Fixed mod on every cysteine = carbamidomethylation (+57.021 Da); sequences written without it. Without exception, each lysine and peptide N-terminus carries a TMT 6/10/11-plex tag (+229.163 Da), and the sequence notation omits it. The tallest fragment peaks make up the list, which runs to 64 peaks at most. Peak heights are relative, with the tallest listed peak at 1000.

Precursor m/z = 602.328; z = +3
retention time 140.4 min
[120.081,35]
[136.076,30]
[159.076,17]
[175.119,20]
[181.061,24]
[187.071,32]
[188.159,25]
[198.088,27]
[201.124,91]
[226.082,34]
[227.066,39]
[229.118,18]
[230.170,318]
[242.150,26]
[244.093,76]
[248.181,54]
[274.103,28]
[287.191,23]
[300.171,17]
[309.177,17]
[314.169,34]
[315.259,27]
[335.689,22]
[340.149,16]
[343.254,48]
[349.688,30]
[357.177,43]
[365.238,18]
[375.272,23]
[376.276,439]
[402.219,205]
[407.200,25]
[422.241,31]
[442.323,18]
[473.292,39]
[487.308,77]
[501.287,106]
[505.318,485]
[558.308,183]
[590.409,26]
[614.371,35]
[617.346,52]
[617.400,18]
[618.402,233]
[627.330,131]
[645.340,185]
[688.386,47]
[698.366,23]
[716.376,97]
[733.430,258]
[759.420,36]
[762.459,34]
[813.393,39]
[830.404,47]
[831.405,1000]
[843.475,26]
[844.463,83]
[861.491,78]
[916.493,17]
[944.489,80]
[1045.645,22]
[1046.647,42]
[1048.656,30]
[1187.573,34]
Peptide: GDVGSADIQDLEK (high, 99%)
Monoisotopic mass: 1803.9620 Da
Intensity explained: 84%
Bond coverage: 12 of 12
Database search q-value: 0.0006
Species: Homo sapiens
Residues whose order the peaks leave open: none
Peak identities:
[120.081,35] "?"
[136.076,30] "?"
[159.076,17] "int. SA"
[175.119,20] "?"
[181.061,24] "?"
[187.071,32] "int. AD"
[188.159,25] "?"
[198.088,27] "?"
[201.124,91] "int. DI-CO"
[226.082,34] "?"
[227.066,39] "?"
[229.118,18] "int. DI"
[230.170,318] "tag ion"
[242.150,26] "int. IQ"
[244.093,76] "int. QD"
[248.181,54] "?"
[274.103,28] "int. SAD"
[287.191,23] "b1"
[300.171,17] "?"
[309.177,17] "?"
[314.169,34] "?"
[315.259,27] "?"
[335.689,22] "?"
[340.149,16] "?"
[343.254,48] "?"
[349.688,30] "?"
[357.177,43] "int. DIQ"
[365.238,18] "?"
[375.272,23] "?"
[376.276,439] "y1"
[402.219,205] "b2"
[407.200,25] "?"
[422.241,31] "y5-H2O 2+"
[442.323,18] "?"
[473.292,39] "a3"
[487.308,77] "y2-H2O"
[501.287,106] "b3"
[505.318,485] "y2"
[558.308,183] "b4"
[590.409,26] "?"
[614.371,35] "?"
[617.346,52] "a5"
[617.400,18] "?"
[618.402,233] "y3"
[627.330,131] "b5-H2O"
[645.340,185] "b5"
[688.386,47] "a6"
[698.366,23] "b6-H2O"
[716.376,97] "b6"
[733.430,258] "y4"
[759.420,36] "?"
[762.459,34] "?"
[813.393,39] "b7-H2O"
[830.404,47] "?"
[831.405,1000] "b7"
[843.475,26] "y5-H2O"
[844.463,83] "y5-NH3"
[861.491,78] "y5"
[916.493,17] "a8"
[944.489,80] "b8"
[1045.645,22] "?"
[1046.647,42] "?"
[1048.656,30] "?"
[1187.573,34] "b10"

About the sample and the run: The sample was taken from Homo sapiens. Experimental condition: material: lung tissue; clinical group: never-smoker lung adenocarcinoma without EGFR or ALK alteration; extract: tryptic peptides, high-pH reversed-phase fraction, global proteome; fraction: 15. Digestion: trypsin. Instrument = Q Exactive; fragmentation = HCD.